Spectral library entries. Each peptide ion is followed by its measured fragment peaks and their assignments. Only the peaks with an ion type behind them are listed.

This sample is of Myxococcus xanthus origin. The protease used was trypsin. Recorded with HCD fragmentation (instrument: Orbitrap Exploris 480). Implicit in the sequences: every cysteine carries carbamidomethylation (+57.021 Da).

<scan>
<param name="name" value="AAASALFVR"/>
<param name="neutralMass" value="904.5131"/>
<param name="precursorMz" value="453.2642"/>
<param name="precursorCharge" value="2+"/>
<mass_to_charge>763.446 692.411 605.375 534.340 421.253 283.141 834.486 745.432</mass_to_charge>
<y>100 97 52 49 28 15 11 10</y>
<label>"y7" "y6" "y5" "y4" "y3" "b4-H2O" "y8" "y7-H2O"</label>
</scan>
Est. probability: 0.99

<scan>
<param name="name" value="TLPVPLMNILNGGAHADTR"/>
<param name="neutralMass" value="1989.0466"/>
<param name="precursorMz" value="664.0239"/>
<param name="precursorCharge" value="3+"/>
<mass_to_charge>790.404 276.167 1011.494 898.417 888.484 784.379 781.901 685.340 456.230 1124.593 1238.621 727.353 619.826</mass_to_charge>
<y>100 32 19 19 18 17 13 13 11 8 8 8 7</y>
<label>"y15 2+" "y2" "y10" "y9" "y17 2+" "y8" "y15-NH3 2+" "y13 2+" "PLMN internal" "y11" "y12" "y7" "y12 2+"</label>
</scan>
Est. probability: 0.99

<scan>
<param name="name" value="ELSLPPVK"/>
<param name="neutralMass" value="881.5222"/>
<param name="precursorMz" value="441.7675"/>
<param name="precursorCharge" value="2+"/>
<mass_to_charge>640.403 343.235 312.155 312.193 294.182 422.277 553.374 753.494</mass_to_charge>
<y>100 45 32 31 30 21 19 4</y>
<label>"y6" "y3" "b3-H2O" "y6-NH3 2+" "PPV internal" "y4-H2O" "y5" "y7"</label>
</scan>
Est. probability: 0.99